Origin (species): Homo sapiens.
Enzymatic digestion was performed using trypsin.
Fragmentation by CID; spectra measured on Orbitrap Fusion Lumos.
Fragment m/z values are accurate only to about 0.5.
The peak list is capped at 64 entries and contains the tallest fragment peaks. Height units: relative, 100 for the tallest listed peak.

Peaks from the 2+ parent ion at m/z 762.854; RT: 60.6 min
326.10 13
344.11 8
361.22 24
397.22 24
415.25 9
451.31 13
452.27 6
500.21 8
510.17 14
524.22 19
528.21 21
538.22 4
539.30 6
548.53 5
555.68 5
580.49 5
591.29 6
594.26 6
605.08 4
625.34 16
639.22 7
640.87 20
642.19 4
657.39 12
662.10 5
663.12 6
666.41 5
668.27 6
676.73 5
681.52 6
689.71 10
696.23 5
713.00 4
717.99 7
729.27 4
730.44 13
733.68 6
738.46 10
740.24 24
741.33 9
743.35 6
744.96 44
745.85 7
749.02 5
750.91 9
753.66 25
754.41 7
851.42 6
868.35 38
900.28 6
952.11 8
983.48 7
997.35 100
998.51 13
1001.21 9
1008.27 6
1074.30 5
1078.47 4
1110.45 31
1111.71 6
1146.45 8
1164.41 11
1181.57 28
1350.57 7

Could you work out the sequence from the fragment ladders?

The precursor, m/z 762.854 with charge state 2+, has neutral mass 1523.693 Da.

y ladder from the C-terminus, baseline water + proton = 19.018:
y2 361.22: +342.20 = possibly R + W
y3 524.22: +163.00 = Y
y4 625.34: +101.12 = T
y5 740.24: +114.90 = D
y6 868.35: +128.11 = Q
y7 997.35: +129.00 = E
y8 1110.45: +113.10 = L/I
y9 1181.57: +71.12 = A
Gap between the last y ion and the whole peptide (MH+): 343.13 = residues not identified by this step

Stepping through the b ions from the N-terminus, beginning from a proton (1.007):
b? 344.11: +343.10 = residues not identified by this step
b? 415.25: +71.14 = A
b? 528.21: +112.96 = L/I
b? 657.39: +129.18 = E
b? 900.28: +242.89 = possibly D + Q, or E + N, or G + W, or R + S
b? 1001.21: +100.93 = T
b? 1164.41: +163.20 = Y
b? 1350.57: +186.16 = W
From the end of the b ladder to the whole peptide (MH+, less water): 156.12 = R

Result: [343.10 Da]ALEQDTYWR, incomplete where a mass is shown. I and L are not distinguished.

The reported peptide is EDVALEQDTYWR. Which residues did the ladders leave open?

EDV accounts for the 343.10 gap (calc. 343.138).
Whole peptide: calculated 1523.689 Da, measured 1523.693.

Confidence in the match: confident, 99%
Matched peaks: 361.22 -> y2; 524.22 -> y3; 625.34 -> y4; 740.24 -> y5; 868.35 -> y6; 997.35 -> y7; 1110.45 -> y8; 555.68 -> y8++; 1181.57 -> y9; 591.29 -> y9++; 640.87 -> y10++; 344.11 -> b3; 415.25 -> b4; 528.21 -> b5; 657.39 -> b6; 900.28 -> b8; 1001.21 -> b9; 1164.41 -> b10; 1350.57 -> b11; 851.42 -> y6-NH3; 326.10 -> b3-H2O; 397.22 -> b4-H2O; 510.17 -> b5-H2O; 639.22 -> b6-H2O; 983.48 -> b9-H2O; 1146.45 -> b10-H2O; 500.21 -> a5; 753.66 -> prec-H2O++; 741.33 -> y5 iso1; 998.51 -> y7 iso1